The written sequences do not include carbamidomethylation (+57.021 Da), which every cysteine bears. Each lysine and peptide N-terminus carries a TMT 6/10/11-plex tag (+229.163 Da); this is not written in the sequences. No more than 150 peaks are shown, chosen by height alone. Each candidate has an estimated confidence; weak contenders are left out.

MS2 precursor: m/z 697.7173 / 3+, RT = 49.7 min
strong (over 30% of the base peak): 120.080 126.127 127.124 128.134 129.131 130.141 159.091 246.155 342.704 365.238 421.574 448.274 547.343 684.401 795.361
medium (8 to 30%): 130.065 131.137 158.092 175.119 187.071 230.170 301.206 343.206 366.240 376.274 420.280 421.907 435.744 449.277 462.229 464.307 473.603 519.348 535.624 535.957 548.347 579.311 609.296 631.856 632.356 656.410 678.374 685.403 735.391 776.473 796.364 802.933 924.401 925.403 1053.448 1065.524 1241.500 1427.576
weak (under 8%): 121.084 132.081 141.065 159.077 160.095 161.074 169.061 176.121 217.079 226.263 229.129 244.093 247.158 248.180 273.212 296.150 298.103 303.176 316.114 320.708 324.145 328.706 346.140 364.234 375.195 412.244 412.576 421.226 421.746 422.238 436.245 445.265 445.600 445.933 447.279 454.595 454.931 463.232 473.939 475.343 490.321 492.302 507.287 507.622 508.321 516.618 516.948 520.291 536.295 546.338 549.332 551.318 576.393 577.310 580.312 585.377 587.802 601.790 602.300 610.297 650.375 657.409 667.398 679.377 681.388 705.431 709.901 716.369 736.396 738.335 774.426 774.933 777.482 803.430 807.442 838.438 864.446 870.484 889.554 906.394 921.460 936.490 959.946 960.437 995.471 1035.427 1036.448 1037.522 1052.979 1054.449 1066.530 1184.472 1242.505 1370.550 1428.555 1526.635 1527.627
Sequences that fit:
  LFTSEEEHLAETVK (90%)
Mods: only the fixed ones | Formula: C88[13C]8H153N19[15N]2O30 | Monoisotopic mass: 2090.1301 Da | Share of listed intensity explained: 21% | Bond coverage: 10 of 13 | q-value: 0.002 | Source protein: Zinc finger and BTB domain-containing protein 40 (ZBTB40, Q9NUA8) | Position in protein: 597-610 | Order not fixed by the main ion series: L1-F2, T3-E5
Explained peaks: 376.274: y1; 475.343: y2; 576.393: y3; 705.431: y4; 776.473: y5; 889.554: y6; 490.321: b2; 807.442: b5; 936.490: b6; 1065.524: b7; 601.790: b8 2+; 120.080: imm(F); 230.170: intact tag; 126.127: tag reporter; 127.124: tag reporter; 128.134: tag reporter; 129.131: tag reporter; 130.141: tag reporter; 131.137: tag reporter; 121.084: imm(F) 13C; 777.482: y5 13C; 1066.530: b7 13C

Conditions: The sample was prepared from Homo sapiens. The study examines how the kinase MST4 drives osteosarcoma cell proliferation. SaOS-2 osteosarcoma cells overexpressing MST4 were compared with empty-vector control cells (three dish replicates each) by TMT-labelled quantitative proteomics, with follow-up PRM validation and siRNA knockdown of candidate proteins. The sample: strain: SaOS-2; material: osteosarcoma cells; tmt mix: MST4 overexpression and empty vector control, three replicates each. The proteins underwent trypsin digestion. Which instrument and fragmentation? Orbitrap Fusion and HCD.